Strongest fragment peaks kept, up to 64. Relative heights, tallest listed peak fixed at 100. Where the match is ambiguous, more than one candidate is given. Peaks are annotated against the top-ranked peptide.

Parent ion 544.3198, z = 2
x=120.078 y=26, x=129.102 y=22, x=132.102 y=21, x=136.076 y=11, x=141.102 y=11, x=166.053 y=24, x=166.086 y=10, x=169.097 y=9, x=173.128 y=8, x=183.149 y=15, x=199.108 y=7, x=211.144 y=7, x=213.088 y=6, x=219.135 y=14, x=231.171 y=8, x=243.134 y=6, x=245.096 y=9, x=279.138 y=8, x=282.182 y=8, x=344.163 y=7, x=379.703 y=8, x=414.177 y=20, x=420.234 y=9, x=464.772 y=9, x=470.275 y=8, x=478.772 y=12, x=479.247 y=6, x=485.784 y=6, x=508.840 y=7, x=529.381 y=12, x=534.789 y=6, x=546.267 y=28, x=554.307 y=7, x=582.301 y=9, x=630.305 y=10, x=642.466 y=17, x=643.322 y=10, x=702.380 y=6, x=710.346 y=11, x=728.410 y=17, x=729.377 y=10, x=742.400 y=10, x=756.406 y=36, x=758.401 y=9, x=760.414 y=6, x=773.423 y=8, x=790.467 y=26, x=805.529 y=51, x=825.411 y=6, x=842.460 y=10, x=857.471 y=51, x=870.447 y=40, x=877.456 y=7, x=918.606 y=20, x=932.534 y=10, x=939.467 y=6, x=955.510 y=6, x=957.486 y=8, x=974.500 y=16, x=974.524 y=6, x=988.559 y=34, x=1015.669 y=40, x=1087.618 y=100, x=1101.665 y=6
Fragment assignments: y_1+ = 132.102; y_2+ = 231.171; y_6+ = 790.467; y_8+ = 988.559; b_5+ = 582.301; b_6+ = 729.377; b_7+ = 857.471; b_8++ = 478.772; y_6-NH3+ = 773.423; y_8-H2O++ = 485.784; b_7-H2O++ = 420.234; a_5+ = 554.307; int. PTHFF = 630.305; int. PTHFFK = 758.401; immonium F = 120.078
Peptide call: VPTHFFKVL
Confidence: 0.99
Mods: none | Elemental formula: C55H82N12O11 | Calculated mass: 1086.6226 Da | Precursor mass error: +2.2 ppm | Share of listed intensity explained: 25% | Cleavages seen: 6 of 8 | Protein match: Endonuclease G, mitochondrial (ENDOG, Q14249) | Neutral mass: 1086.625 Da
Further peaks fit a co-eluting peptide: APIYLKRLL/2 at m/z 543.86, with b_2+ = 169.097; b_3+ = 282.182; y_4+ = 529.381; y_5+ = 642.466; y_6+ = 805.529; y_8+ = 1015.669

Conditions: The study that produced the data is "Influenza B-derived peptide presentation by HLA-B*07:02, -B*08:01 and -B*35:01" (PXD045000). The origin of the sample is Homo sapiens. Sample conditions: strain: C1R.B*07:02; material: B-lymphoblastoid cells; genotype: transfected with HLA-B*07:02; treatment: uninfected; extract: HLA class I peptides immunopurified with W6/32 antibody; fraction: pool 6. Prep note: protease digestion skipped. Spectrometer: Q Exactive.